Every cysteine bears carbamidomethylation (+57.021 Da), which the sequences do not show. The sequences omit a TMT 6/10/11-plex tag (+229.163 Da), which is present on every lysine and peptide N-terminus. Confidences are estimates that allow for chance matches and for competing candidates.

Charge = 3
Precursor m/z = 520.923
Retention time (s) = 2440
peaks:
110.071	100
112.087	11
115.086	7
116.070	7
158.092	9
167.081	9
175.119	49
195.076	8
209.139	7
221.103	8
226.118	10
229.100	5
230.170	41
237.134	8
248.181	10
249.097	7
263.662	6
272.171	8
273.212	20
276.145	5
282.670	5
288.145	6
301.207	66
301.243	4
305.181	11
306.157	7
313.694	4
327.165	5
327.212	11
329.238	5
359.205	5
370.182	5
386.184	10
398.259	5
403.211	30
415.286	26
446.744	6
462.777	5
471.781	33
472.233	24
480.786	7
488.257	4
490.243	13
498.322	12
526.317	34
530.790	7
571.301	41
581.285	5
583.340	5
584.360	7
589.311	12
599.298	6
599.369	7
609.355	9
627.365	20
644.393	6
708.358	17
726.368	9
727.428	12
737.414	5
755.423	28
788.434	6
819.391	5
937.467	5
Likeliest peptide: APQTQHVS[+79.9663]PMR (0.99)
Formula: C60[13C]4H107N19[15N]O21PS | Monoisotopic mass: 1559.7483 Da | Matched intensity: 68% | Bond coverage: 9 of 10 | Protein: Elongation factor 1-delta (EEF1D, P29692) | Taxon: Homo sapiens | Precursor neutral mass: 1559.747 Da | Termini: one end was not made by the enzyme | Order taken from the database: V7-S8
Peak labels: 110.071 -> Imm-H | 301.207 -> b1+ | 175.119 -> y1+ | 230.170 -> whole tag | 571.301 -> y5-H3PO4+ | 526.317 -> b3+ | 403.211 -> y3+ | 755.423 -> b5+ | 472.233 -> y4-H3PO4+ | 273.212 -> a1+ | 627.365 -> b4+ | 708.358 -> y6-H3PO4+ | 498.322 -> a3+ | 727.428 -> a5+ | 112.087 -> Imm-R-NH3 | 386.184 -> y3-NH3+ | 226.118 -> int(PQ) | 609.355 -> b4-H2O+ | 158.092 -> y1-NH3+ | 237.134 -> int(HV) | 530.790 -> b8-H3PO4++ | 599.369 -> a4+ | 209.139 -> int(HV-CO) | 306.157 -> y2+ | 446.744 -> b6++ | 398.259 -> b2+ | 737.414 -> b5-H2O+ | 937.467 -> y8-H3PO4+ | 229.100 -> int(PM) | 327.165 -> int(PQT)

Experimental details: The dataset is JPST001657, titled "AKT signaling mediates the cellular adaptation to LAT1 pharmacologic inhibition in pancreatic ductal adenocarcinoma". This one is from Homo sapiens. enzyme=trypsin. Note that the instrument was Q Exactive.